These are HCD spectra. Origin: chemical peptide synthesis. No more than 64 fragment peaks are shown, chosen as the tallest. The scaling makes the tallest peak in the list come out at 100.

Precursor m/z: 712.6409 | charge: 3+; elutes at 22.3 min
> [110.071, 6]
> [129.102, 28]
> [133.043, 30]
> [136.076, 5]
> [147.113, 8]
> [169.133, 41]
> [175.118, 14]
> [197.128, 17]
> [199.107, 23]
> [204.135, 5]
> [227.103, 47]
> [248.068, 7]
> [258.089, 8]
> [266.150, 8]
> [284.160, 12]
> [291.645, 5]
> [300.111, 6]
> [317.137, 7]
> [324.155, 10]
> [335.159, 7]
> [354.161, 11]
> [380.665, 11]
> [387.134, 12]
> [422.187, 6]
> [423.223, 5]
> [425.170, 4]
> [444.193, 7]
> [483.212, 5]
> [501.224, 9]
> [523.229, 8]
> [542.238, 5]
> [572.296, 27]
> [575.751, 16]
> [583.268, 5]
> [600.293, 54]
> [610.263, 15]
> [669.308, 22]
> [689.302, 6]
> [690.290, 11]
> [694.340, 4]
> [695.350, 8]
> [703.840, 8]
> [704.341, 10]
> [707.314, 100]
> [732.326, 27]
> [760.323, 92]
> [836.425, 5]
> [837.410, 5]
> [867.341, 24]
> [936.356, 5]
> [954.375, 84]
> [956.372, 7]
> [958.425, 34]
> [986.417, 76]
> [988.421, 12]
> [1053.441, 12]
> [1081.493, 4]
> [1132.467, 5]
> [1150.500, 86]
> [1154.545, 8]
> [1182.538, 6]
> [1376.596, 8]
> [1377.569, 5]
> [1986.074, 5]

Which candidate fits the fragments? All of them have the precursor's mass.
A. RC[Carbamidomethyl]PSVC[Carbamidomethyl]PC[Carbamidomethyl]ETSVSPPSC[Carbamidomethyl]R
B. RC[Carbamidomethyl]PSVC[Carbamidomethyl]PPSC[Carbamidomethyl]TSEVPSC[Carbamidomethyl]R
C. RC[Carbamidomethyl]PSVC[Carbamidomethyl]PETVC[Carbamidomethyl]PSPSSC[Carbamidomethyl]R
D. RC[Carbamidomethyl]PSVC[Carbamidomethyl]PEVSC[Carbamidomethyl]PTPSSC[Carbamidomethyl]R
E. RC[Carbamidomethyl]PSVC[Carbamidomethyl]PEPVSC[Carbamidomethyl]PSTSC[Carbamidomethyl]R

E, sequence RC[Carbamidomethyl]PSVC[Carbamidomethyl]PEPVSC[Carbamidomethyl]PSTSC[Carbamidomethyl]R. b and y ions with a match: 8 for A, 8 for B, 11 for C, 13 for D and 20 for E.

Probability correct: 0.99
Peak identities:
- imm. C(cam), 133.043
- internal PV-28, 169.133
- y1, 175.118
- internal PV, 197.128
- internal PE-28, 199.107
- internal PE, 227.103
- internal SC[Carbamidomethyl], 248.068
- internal C[Carbamidomethyl]P, 258.089
- internal PSV-18, 266.150
- internal PSV, 284.160
- b5-18^2, 291.645
- b2-17, 300.111
- b2, 317.137
- internal PEP, 324.155
- y6^2, 354.161
- b6^2, 380.665
- internal C[Carbamidomethyl]PE, 387.134
- y3, 422.187
- internal PEPV, 423.223
- y7-18^2, 425.170
- internal C[Carbamidomethyl]PSV, 444.193
- b4-18, 483.212
- b4, 501.224
- y4, 523.229
- b9^2, 542.238
- a5, 572.296
- y10^2, 575.751
- b5-17, 583.268
- b5, 600.293
- y5, 610.263
- y6-18, 689.302
- y6-17, 690.290
- y6, 707.314
- a6, 732.326
- b6, 760.323
- y7, 867.341
- y8-18, 936.356
- y8, 954.375
- a8, 958.425
- b8, 986.417
- y9, 1053.441
- y10, 1150.500
- a10, 1154.545
- b10, 1182.538
- y12, 1376.596